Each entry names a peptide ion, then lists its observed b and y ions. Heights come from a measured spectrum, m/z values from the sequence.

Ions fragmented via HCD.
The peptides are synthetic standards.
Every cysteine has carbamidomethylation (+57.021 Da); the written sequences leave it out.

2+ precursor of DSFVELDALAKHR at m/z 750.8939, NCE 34
[1052.585 100] "y9+",
[810.458 70] "y7+",
[923.542 64] "y8+",
[350.135 63] "b3+",
[695.431 60] "y6+",
[1151.653 33] "y10+",
[511.310 32] "y4+",
[175.119 31] "y1+",
[312.178 26] "y2+",
[449.203 25] "b4+",
[624.394 22] "y5+",
[440.273 17] "y3+",
[576.330 17] "y10++",
[526.796 14] "y9++",
[203.066 13] "b2+",
[578.246 13] "b5+",
[649.864 10] "y11++",
[462.275 10] "y8++",
[693.380 4] "y12++",
[405.733 4] "y7++",
[1298.722 4] "y11+",
[691.330 3] "b6+",
[877.394 3] "b8+",
[348.219 2] "y6++",
[806.357 2] "b7+",
[1326.669 1] "b12+"

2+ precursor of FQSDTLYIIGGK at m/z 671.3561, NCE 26
[1066.578 100] "y10+",
[276.134 52] "b2+",
[261.156 15] "y3+",
[374.240 12] "y4+",
[979.546 12] "y9+",
[650.387 12] "y6+",
[864.519 10] "y8+",
[597.822 8] "y11++",
[487.324 7] "y5+",
[763.471 7] "y7+",
[363.166 5] "b3+",
[478.193 4] "b4+",
[204.134 2] "y2+",
[968.472 2] "b8+",
[1194.636 2] "y11+",
[692.325 1] "b6+",
[1081.556 1] "b9+",
[579.241 1] "b5+",
[855.388 1] "b7+",
[147.113 1] "y1+"

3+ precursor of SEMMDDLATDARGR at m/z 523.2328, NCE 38
[430.241 100] "y8++",
[217.082 88] "b2+",
[487.754 69] "y9++",
[610.788 67] "y11++",
[545.268 63] "y10++",
[676.308 63] "y12++",
[230.143 56] "y4++",
[459.279 26] "y4+",
[175.119 20] "y1+",
[373.699 17] "y7++",
[746.390 12] "y7+",
[232.140 11] "y2+",
[675.353 9] "y6+",
[338.180 7] "y6++",
[348.122 6] "b3+",
[574.306 2] "y5+"

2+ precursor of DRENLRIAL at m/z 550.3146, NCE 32
[492.801 100] "y8++",
[392.707 16] "b6++",
[828.494 14] "y7+",
[484.767 9] "b8++",
[699.451 8] "y6+",
[203.139 7] "y2+",
[132.102 6] "y1+",
[515.221 5] "b4+",
[472.324 4] "y4+",
[585.408 4] "y5+",
[272.135 3] "b2+",
[628.305 3] "b5+",
[449.249 2] "b7++",
[401.178 2] "b3+",
[316.223 1] "y3+",
[314.656 1] "b5++"

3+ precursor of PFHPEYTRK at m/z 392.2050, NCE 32
[793.420 100] "y6+",
[567.325 73] "y4+",
[696.367 49] "y5+",
[382.187 44] "b3+",
[397.214 37] "y6++",
[404.262 19] "y3+",
[465.743 10] "y7++",
[191.597 7] "b3++",
[539.277 5] "y8++",
[147.113 4] "y1+",
[245.128 4] "b2+",
[304.645 4] "b5++",
[303.214 4] "y2+",
[608.283 2] "b5+",
[284.166 2] "y4++",
[479.240 2] "b4+",
[348.687 1] "y5++",
[240.124 1] "b4++",
[202.634 1] "y3++"

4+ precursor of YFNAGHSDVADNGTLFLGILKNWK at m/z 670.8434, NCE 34
[858.520 100] "y7+",
[971.604 46] "y8+",
[1118.672 40] "y9+",
[447.235 38] "y3+",
[688.414 37] "y5+",
[311.139 34] "b2+",
[575.330 30] "y4+",
[559.840 22] "y9++",
[147.113 16] "y1+",
[892.358 15] "b8+",
[616.382 15] "y10++",
[429.763 15] "y7++",
[801.498 14] "y6+",
[486.305 14] "y8++",
[333.192 14] "y2+",
[1231.756 13] "y10+",
[991.427 11] "b9+",
[695.416 10] "y12++",
[425.182 9] "b3+",
[446.683 7] "b8++",
[845.470 7] "y15++",
[790.745 7] "y22+++",
[674.781 7] "b13++",
[809.951 7] "y14++",
[752.438 7] "y13++",
[1177.491 6] "b11+",
[996.033 5] "y18++",
[496.217 5] "b9++",
[496.219 5] "b4+",
[1062.464 5] "b10+",
[589.249 5] "b11++",
[666.906 4] "y11++",
[839.768 4] "y23+++",
[752.731 3] "y21+++",
[1093.074 3] "y20++",
[646.271 3] "b12++",
[690.299 3] "b6+",
[725.305 3] "b14++",
[952.517 2] "y17++",
[710.044 2] "y19+++",
[344.711 2] "y5++"

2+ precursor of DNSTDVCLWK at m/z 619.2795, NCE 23
[1008.482 100] "y8+",
[230.077 84] "b2+",
[820.402 76] "y6+",
[921.450 66] "y7+",
[606.307 50] "y4+",
[333.192 35] "y2+",
[705.375 29] "y5+",
[147.113 29] "y1+",
[317.109 22] "b3+",
[446.276 14] "y3+",
[504.745 10] "y8++",
[1091.446 7] "b9+",
[533.184 6] "b5+",
[632.252 6] "b6+",
[905.367 5] "b8+",
[561.766 4] "y9++",
[418.157 3] "b4+",
[792.283 3] "b7+",
[461.229 2] "y7++"

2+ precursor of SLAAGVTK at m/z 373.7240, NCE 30
[546.325 100] "y6+",
[248.160 46] "y2+",
[201.123 36] "b2+",
[475.287 25] "y5+",
[404.250 23] "y4+",
[147.113 15] "y1+",
[400.219 7] "b5+",
[272.160 4] "b3+",
[347.229 4] "y3+",
[659.409 2] "y7+",
[343.198 1] "b4+",
[330.208 1] "y7++"

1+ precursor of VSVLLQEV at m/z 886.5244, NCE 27
[399.260 100] "b4+",
[286.176 66] "b3+",
[375.187 60] "y3+",
[512.344 53] "b5+",
[640.403 49] "b6+",
[769.445 46] "b7+",
[488.271 35] "y4+",
[118.086 18] "y1+",
[601.356 18] "y5+",
[247.129 13] "y2+",
[187.108 12] "b2+",
[700.424 8] "y6+",
[787.456 4] "y7+"

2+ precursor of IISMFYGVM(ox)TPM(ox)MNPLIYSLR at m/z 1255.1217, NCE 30
[1350.691 100] "y11+",
[538.298 91] "y4+",
[861.519 72] "y7+",
[1451.739 56] "y12+",
[1754.864 39] "y15+",
[1598.774 36] "y13+",
[375.235 30] "y3+",
[314.207 27] "b3+",
[651.382 23] "y5+",
[975.562 22] "y8+",
[175.119 22] "y1+",
[227.175 16] "b2+"

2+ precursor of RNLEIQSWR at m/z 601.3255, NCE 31
[175.119 100] "y1+",
[1045.542 85] "y8+",
[513.278 71] "b4+",
[841.453 62] "b7+",
[689.373 56] "y5+",
[754.421 50] "b6+",
[1027.532 40] "b8+",
[626.362 40] "b5+",
[931.500 34] "y7+",
[818.416 20] "y6+",
[576.289 14] "y4+",
[514.270 14] "b8++",
[271.151 12] "b2+",
[361.198 12] "y2+",
[448.230 11] "y3+",
[421.230 4] "b7++",
[313.685 3] "b5++"

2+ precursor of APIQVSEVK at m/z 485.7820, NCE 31
[450.263 100] "y8++",
[689.383 53] "y6+",
[802.467 42] "y7+",
[169.097 41] "b2+",
[147.113 27] "y1+",
[246.181 24] "y2+",
[561.324 24] "y5+",
[462.256 15] "y4+",
[282.181 9] "b3+",
[899.520 8] "y8+",
[410.240 7] "b4+",
[725.383 6] "b7+",
[401.737 4] "y7++",
[375.224 4] "y3+"

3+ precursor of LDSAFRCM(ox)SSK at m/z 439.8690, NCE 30
[602.758 100] "y10++",
[545.244 91] "y9++",
[229.118 28] "b2+",
[147.113 26] "y1+",
[501.728 14] "y8++",
[234.145 13] "y2+",
[466.210 13] "y7++",
[321.177 6] "y3+",
[931.412 5] "y7+",
[784.344 2] "y6+",
[1002.450 2] "y8+",
[850.388 2] "b7+",
[316.150 2] "b3+"